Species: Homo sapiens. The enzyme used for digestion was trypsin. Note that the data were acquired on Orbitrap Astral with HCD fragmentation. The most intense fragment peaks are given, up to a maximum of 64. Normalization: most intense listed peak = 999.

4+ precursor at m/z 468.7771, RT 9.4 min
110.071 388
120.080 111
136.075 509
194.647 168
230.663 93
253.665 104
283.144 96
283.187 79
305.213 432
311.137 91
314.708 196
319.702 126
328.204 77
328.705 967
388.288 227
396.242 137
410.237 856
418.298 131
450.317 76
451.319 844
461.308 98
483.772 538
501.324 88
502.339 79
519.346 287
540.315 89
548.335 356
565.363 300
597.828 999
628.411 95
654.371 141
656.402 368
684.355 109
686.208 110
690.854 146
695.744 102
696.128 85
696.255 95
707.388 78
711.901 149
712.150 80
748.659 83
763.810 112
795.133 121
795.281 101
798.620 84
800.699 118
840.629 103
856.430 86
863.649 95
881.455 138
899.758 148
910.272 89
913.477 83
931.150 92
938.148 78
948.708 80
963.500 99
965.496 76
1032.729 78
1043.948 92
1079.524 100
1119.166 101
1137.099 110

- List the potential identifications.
  1) [TMTpro]-ITHYFIDLNK[TMTpro] (prob. 99%)

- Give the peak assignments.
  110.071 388 immonium H
120.080 111 immonium F
136.075 509 immonium Y
194.647 168 ?
230.663 93 ?
253.665 104 ?
283.144 96 internal-YF-CO
283.187 79 y2(2+)
305.213 432 whole tag
311.137 91 internal-YF
314.708 196 ?
319.702 126 b3-H2O(2+)
328.204 77 ?
328.705 967 b3(2+)
388.288 227 ?
396.242 137 ?
410.237 856 b4(2+)
418.298 131 b1
450.317 76 ?
451.319 844 y1
461.308 98 ?
483.772 538 b5(2+)
501.324 88 ?
502.339 79 ?
519.346 287 b2
540.315 89 b6(2+)
548.335 356 y2-NH3
565.363 300 y2
597.828 999 b7(2+)
628.411 95 a3
654.371 141 b8(2+)
656.402 368 b3
684.355 109 ?
686.208 110 ?
690.854 146 ?
695.744 102 ?
696.128 85 ?
696.255 95 ?
707.388 78 ?
711.901 149 ?
712.150 80 ?
748.659 83 ?
763.810 112 ?
795.133 121 ?
795.281 101 ?
798.620 84 ?
800.699 118 ?
840.629 103 ?
856.430 86 ?
863.649 95 ?
881.455 138 ?
899.758 148 ?
910.272 89 ?
913.477 83 ?
931.150 92 ?
938.148 78 ?
948.708 80 ?
963.500 99 ?
965.496 76 ?
1032.729 78 ?
1043.948 92 ?
1079.524 100 ?
1119.166 101 ?
1137.099 110 ?

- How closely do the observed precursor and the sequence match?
  Since the calculated m/z is 468.7773, the error works out to -0.5 ppm.

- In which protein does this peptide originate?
  Phytanoyl-CoA hydroxylase-interacting protein-like (PHYHIPL, Q96FC7), residues 80 to 89.

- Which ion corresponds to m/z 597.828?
  The peak at m/z 597.828 belongs to b7(2+), i.e. the first 7 residues (ITHYFID), charge 2+.